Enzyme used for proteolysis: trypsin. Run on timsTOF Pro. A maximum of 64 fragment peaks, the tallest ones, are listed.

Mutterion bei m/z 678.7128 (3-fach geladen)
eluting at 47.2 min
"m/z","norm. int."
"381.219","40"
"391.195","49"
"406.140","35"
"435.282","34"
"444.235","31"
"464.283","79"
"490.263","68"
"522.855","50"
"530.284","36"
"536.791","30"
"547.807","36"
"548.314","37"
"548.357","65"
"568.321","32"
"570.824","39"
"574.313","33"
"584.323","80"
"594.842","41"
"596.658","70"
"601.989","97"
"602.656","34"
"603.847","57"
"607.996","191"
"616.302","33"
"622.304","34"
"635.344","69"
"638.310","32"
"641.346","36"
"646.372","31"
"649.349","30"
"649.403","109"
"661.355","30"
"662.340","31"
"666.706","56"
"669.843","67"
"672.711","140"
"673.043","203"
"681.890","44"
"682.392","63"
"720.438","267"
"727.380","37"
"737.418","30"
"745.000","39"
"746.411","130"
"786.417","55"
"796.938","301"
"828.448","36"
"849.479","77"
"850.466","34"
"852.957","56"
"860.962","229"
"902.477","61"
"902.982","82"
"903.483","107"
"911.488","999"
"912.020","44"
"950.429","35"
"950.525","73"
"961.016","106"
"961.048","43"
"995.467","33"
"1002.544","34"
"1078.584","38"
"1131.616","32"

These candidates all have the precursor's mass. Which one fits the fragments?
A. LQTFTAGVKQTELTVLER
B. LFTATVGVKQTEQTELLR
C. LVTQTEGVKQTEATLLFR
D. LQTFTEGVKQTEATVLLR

Choice C (LVTQTEGVKQTEATLLFR).

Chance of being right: 0.99
Explained peaks: 548.357 is y4, 574.313 is y15+++, 584.323 is b11-H2O++, 594.842 is y10-H2O++, 603.847 is y10++, 607.996 is y16+++, 649.403 is y5, 672.711 is precursor-H2O+++, 673.043 is precursor-NH3+++, 681.890 is y12++, 682.392 is y12++ iso1, 720.438 is y6, 737.418 is y13-H2O++, 746.411 is y13++, 796.938 is y14++, 828.448 is b8, 849.479 is y7, 860.962 is y15++, 902.477 is y16-H2O++, 902.982 is y16-NH3++, 903.483 is y16-NH3++ iso1, 911.488 is y16++, 950.525 is y8, 961.016 is y17++, 1078.584 is y9